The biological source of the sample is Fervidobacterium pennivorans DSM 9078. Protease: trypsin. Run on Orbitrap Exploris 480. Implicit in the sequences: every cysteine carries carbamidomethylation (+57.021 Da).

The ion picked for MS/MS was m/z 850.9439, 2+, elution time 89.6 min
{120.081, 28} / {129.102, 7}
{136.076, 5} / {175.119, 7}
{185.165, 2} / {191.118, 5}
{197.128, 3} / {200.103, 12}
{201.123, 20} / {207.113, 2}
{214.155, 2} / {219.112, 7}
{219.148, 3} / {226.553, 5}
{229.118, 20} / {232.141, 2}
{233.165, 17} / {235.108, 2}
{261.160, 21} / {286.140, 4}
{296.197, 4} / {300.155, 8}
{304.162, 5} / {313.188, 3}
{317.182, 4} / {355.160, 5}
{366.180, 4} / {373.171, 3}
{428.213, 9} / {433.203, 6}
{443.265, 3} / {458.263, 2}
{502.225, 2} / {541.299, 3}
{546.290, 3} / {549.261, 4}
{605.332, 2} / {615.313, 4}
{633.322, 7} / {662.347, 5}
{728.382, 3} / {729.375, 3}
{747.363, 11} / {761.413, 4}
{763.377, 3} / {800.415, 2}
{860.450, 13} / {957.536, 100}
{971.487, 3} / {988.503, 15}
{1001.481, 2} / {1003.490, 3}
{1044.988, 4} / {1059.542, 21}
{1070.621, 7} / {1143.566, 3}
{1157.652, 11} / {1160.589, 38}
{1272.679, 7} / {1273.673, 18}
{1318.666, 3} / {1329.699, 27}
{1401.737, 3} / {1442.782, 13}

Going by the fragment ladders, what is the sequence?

Precursor m/z = 850.9439, charge = 2+, neutral mass = 1699.873 Da.

y-ion ladder, read starting at the C-terminus, from H2O plus a proton (19.018):
y1 175.119: +156.101 = R
y2 304.162: +129.043 = E
y3 433.203: +129.041 = E
y4 546.290: +113.087 = L/I
y5 633.322: +87.032 = S
y6 747.363: +114.041 = N
y7 860.450: +113.087 = L/I
y8 988.503: +128.053 = Q
y9 1059.542: +71.039 = A
y10 1160.589: +101.047 = T
y11 1273.673: +113.084 = L/I
y12 1401.737: +128.064 = Q
Mass difference, last y ion to MH+: 299.14 = a mass that would fit L/I + W

b ions read from the N-terminal end; the starting point is a proton (1.007):
b2 229.118: +228.111 = a mass that would fit D + L/I, or E + V, or M + P
b3 300.155: +71.037 = A
b4 428.213: +128.058 = Q
b5 541.299: +113.086 = L/I

These singly charged ions give only part of the sequence: [228.111]AQLTAQLNSLEER. Mass does not tell L from I, so L stands for either.

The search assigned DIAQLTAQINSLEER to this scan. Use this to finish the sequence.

228.111 Da is DI, whose residues add up to 228.111.
Calculated mass 1699.874 Da; observed 1699.873 Da.

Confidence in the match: confident
Marked peaks:
* 175.119 = y1
* 201.123 = a2
* 229.118 = b2
* 300.155 = b3
* 304.162 = y2
* 313.188 = int IAQ
* 428.213 = b4
* 433.203 = y3
* 541.299 = b5
* 546.290 = y4
* 615.313 = y5-H2O
* 633.322 = y5
* 728.382 = y13-NH3^2
* 747.363 = y6
* 860.450 = y7
* 971.487 = y8-NH3
* 988.503 = y8
* 1059.542 = y9
* 1143.566 = y10-NH3
* 1160.589 = y10
* 1273.673 = y11
* 1401.737 = y12